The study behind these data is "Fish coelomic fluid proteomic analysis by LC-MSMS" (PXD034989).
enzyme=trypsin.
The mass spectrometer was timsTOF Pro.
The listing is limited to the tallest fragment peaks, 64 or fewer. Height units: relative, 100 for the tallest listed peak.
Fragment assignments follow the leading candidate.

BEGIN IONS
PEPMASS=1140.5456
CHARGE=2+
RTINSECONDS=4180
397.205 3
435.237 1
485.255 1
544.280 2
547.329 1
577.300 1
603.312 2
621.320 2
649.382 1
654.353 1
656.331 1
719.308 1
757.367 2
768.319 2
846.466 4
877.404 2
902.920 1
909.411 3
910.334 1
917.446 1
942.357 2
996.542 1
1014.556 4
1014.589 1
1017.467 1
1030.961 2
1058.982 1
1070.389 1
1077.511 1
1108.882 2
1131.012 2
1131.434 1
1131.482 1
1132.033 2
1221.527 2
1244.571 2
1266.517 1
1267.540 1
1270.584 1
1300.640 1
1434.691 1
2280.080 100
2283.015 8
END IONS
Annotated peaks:
547.329 y4
846.466 y7
1014.556 y9
1300.640 y12
621.320 b6
909.411 b8
1266.517 b12
996.542 y9-H2O
603.312 b6-H2O
1132.033 prec-NH3++
2280.080 prec
Possible identities:
* TSAFLTC(cam)QADGNPAPTTITWK	90%
PTMs: carbamidomethylation on C7
Molecular formula: C100H154N26O33S
Share of listed intensity explained: 69%
Backbone bonds with an ion: 6 of 20
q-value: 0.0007
Stretches of unproven order: T1-T6, C7-Q8, D10-N12, P13-A14, P15-T17, I18-K21